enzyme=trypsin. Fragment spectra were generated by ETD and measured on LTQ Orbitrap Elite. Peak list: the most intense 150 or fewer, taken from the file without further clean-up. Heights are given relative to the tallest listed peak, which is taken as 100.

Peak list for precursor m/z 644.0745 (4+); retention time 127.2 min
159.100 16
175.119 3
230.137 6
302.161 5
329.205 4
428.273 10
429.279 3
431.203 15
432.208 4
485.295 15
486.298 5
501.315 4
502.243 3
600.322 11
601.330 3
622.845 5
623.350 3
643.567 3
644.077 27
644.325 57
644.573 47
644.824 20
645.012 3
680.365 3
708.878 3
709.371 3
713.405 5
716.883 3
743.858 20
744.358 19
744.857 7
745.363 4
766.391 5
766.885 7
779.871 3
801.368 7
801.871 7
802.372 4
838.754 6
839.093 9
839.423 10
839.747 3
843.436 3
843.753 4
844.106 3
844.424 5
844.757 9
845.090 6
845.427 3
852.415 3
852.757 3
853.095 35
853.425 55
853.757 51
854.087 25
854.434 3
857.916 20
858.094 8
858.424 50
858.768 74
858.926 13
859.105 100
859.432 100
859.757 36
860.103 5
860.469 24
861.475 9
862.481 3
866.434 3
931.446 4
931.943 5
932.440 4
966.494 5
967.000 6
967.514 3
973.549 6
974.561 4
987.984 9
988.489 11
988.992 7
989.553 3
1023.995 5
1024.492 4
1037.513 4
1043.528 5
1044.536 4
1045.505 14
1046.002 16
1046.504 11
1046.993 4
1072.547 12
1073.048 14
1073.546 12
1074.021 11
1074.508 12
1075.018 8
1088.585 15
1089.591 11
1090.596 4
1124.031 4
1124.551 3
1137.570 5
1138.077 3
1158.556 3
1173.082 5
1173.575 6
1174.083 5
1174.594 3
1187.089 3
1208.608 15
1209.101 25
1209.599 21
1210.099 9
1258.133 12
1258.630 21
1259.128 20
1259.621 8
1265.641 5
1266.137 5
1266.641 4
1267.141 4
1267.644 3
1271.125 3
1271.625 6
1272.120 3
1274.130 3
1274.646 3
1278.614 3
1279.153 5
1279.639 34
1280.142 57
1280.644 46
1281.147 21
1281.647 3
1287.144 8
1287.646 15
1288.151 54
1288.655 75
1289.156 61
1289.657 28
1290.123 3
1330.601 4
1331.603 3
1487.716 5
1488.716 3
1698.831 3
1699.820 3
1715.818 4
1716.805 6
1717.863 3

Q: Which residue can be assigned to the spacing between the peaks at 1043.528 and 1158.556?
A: They sit 115.028 apart, and that matches aspartate (D) (residue mass 115.027).

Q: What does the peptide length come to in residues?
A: Residue count: 23.

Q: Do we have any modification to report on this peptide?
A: None.

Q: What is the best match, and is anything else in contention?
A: FHEAFIPSPDGDRDIFIDGVVAR
Confidence: near certain
Lower-ranked matches: -

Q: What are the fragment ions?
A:
159.100	z1
175.119	y1
230.137	z2
302.161	c2
329.205	z3
428.273	z4
429.279	z4+H
431.203	c3
432.208	c3 isotope
485.295	z5
486.298	z5 isotope
501.315	y5
502.243	c4
600.322	z6
601.330	z6+H
622.845	z11^2+
623.350	z11^2+ isotope
644.077	p^4+
644.325	p^4+ isotope
644.573	p^4+ 2nd isotope
644.824	p^4+ 3rd isotope
680.365	z12^2+
708.878	z13^2+
713.405	z7
743.858	c13^2+
744.358	c13^2+ isotope
744.857	c13^2+ 2nd isotope
745.363	c13^2+ 3rd isotope
766.391	z14^2+
801.368	c14^2+
801.871	c14^2+ isotope
802.372	c14^2+ 2nd isotope
858.424	p^3+
860.469	z8
861.475	z8 isotope
862.481	z8 2nd isotope
931.446	c16^2+
931.943	c16^2+ isotope
932.440	c16^2+ 2nd isotope
973.549	z9
974.561	z9+H
987.984	c17^2+
988.489	c17^2+ isotope
988.992	c17^2+ 2nd isotope
1043.528	c9
1044.536	c9 isotope
1045.505	c18^2+
1046.002	c18^2+ isotope
1046.504	c18^2+ 2nd isotope
1072.547	z20^2+
1073.048	z20^2+ isotope
1073.546	z20^2+ 2nd isotope
1074.021	c19^2+
1088.585	z10
1089.591	z10+H
1090.596	z10+H isotope
1158.556	c10
1173.082	c21^2+
1173.575	c21^2+ isotope
1174.083	c21^2+ 2nd isotope
1174.594	c21^2+ 3rd isotope
1208.608	c22^2+
1209.101	c22^2+ isotope
1209.599	c22^2+ 2nd isotope
1210.099	c22^2+ 3rd isotope
1287.144	p^2+
1287.646	p^2+ isotope
1330.601	c12
1331.603	c12 isotope
1715.818	z16

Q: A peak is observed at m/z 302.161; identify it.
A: The signal at m/z 302.161 corresponds to c2, namely the first 2 residues (FH), charge 1+.

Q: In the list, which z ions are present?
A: z1, z2, z3, z4, z5, z6, z7, z8, z9, z10, z11, z12, z13, z14, z16 and z20.

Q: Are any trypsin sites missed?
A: 1 skipped, after R13.